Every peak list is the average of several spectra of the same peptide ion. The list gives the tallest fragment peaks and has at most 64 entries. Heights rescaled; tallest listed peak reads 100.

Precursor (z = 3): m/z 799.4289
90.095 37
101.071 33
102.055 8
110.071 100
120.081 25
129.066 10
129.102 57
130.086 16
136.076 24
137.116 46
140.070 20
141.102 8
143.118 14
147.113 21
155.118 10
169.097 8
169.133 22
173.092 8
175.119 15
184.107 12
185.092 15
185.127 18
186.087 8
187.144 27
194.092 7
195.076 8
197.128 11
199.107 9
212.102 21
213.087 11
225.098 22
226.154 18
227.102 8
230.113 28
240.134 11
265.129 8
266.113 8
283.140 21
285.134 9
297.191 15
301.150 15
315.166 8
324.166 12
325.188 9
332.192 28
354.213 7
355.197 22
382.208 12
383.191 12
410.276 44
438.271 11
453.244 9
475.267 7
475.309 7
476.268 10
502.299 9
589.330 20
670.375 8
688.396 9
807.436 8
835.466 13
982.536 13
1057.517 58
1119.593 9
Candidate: QTAVAPKETITHHFFVSGIGQK (strong, 90%)
Molecular formula: C109H170N30O31; Theoretical neutral mass: 2395.2648 Da; Share of listed intensity explained: 49%; Cleavages seen: 10 of 21; Species: Escherichia coli; Order not shown by the fragments: Q1-T2, V4-H12, G18-I19, G20-Q21
Fragment annotation:
a1 101.071
immonium E 102.055
immonium H 110.071
immonium F 120.081
y1-H2O 129.102
y1-NH3 130.086
y1 147.113
b2-H2O 212.102
b2-NH3 213.087
b2 230.113
b3-H2O 283.140
int. APK 297.191
b3 301.150
y3-NH3 315.166
y3 332.192
int. PKE 355.197
b4-H2O 382.208
b4-NH3 383.191
b5-H2O 453.244
y5 502.299
y6 589.330
int. PKETIT 670.375
y7 688.396
b8-H2O 807.436
y8 835.466
y9 982.536
y10 1119.593

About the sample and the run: The sample material stems from Escherichia coli. Frag. method: HCD.